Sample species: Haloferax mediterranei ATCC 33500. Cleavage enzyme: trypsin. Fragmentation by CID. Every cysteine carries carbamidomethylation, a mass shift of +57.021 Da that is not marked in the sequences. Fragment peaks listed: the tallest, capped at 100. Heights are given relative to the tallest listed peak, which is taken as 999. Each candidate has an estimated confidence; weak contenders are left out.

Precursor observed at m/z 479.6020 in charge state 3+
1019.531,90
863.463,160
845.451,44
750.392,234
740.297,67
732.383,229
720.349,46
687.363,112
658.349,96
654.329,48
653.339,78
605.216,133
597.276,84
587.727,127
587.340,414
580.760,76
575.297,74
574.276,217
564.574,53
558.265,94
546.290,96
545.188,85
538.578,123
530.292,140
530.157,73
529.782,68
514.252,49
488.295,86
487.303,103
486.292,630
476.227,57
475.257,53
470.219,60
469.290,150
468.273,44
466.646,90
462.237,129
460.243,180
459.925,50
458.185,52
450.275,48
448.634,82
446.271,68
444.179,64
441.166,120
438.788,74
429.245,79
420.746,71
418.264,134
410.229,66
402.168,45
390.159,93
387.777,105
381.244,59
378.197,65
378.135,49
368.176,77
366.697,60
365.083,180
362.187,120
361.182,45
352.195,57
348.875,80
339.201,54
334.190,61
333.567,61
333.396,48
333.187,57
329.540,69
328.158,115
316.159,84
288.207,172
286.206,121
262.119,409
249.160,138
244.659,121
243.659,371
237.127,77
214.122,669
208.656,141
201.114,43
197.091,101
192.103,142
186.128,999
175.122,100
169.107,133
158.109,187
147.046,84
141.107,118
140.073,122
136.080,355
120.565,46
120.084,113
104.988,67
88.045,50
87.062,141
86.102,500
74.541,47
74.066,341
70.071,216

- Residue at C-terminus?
  That is arginine (R).

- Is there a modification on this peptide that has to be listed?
  No, none to report.

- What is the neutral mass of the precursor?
  With 1.00728 as the proton mass, (m/z − 1.00728) × 3 = 1435.784 Da.

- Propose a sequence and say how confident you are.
  NVFGGVLYTPTIR
Posterior probability: 0.95

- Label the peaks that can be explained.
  {"F immonium": 120.084, "Y immonium": 136.080, "y1": 175.122, "a2": 186.128, "b2-17": 197.091, "b2": 214.122, "y4(2+)": 243.659, "y2": 288.207, "a3": 333.187, "b3": 361.182, "y4-17": 469.290, "y10-17(2+)": 530.292}

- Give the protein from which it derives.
  FAD-dependent oxidoreductase (fixC, I3R5W1), residues 65 to 77.

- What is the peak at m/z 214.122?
  That peak, m/z 214.122, is b2: the first 2 residues (NV), charge 1+.

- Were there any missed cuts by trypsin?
  No missed sites.

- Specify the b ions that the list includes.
  b2 and b3.